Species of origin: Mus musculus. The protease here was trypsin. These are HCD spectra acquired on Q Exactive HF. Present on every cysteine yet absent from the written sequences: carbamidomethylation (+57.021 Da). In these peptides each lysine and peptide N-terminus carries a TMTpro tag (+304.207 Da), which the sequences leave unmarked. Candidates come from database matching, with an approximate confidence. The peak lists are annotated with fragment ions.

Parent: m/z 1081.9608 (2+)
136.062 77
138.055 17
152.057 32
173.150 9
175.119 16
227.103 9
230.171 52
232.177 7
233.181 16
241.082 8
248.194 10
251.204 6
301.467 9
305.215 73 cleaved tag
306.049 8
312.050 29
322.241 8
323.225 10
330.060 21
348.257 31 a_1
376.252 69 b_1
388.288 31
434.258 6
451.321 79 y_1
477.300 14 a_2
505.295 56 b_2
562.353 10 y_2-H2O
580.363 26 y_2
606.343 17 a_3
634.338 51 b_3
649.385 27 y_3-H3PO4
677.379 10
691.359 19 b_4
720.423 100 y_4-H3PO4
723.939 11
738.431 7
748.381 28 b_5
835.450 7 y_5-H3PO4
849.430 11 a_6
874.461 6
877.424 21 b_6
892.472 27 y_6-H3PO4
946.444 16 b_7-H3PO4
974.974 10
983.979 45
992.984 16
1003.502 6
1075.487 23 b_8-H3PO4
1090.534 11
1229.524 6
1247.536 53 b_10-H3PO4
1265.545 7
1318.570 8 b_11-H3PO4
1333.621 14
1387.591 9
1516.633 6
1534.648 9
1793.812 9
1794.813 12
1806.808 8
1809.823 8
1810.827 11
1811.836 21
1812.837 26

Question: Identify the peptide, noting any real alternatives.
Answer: AEEGGES(+79.97)EGDAS(+79.97)EK [0.99]

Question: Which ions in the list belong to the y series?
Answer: y1 and y2.

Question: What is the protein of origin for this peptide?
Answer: 17S U2 SnRNP complex component HTATSF1 (Htatsf1, Q8BGC0), residues 435 to 448.

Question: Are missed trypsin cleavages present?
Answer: No.